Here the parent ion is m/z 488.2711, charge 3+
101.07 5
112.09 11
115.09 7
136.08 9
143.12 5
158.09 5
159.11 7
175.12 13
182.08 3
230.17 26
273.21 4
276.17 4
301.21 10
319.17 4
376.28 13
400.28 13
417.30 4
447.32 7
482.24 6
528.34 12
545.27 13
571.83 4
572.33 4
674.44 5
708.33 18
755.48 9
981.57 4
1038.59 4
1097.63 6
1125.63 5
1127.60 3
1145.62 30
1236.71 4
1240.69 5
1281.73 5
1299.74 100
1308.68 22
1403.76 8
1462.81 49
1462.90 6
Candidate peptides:
1) (tmt)-AVQARPEGSRY [confident, 99%]
Modified residues: a TMT 6/10/11-plex tag on the N-terminus; Molecular formula: C60[13C]4H104N19[15N]O19; Monoisotopic mass: 1461.7891 Da; Precursor mass error: +1.6 ppm; Bond coverage: 8 of 10; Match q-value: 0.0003; Precursor neutral mass: 1461.791 Da; Order taken from the database: A4-R5, P6-E7
Fragment matches: 101.07 [Q immonium], 112.09 [R-17 immonium], 136.08 [Y immonium], 182.08 [y(1)], 230.17 [whole tag], 273.21 [a(1)], 301.21 [b(1)], 400.28 [b(2)], 482.24 [y(4)], 528.34 [b(3)], 708.33 [y(6)], 755.48 [b(5)], 981.57 [b(7)], 1038.59 [b(8)], 1097.63 [a(9)], 1125.63 [b(9)], 1281.73 [b(10)], 1462.81 [precursor]

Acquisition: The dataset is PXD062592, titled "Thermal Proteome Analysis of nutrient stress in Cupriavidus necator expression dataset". Material from Cupriavidus necator H16 was analysed. Recorded for this sample: strain: H16; material: cells. Proteins were digested with trypsin. Acquisition instrument: Q Exactive. Processing: isotope clusters collapsed and converted to charge 1; other peaks left as measured.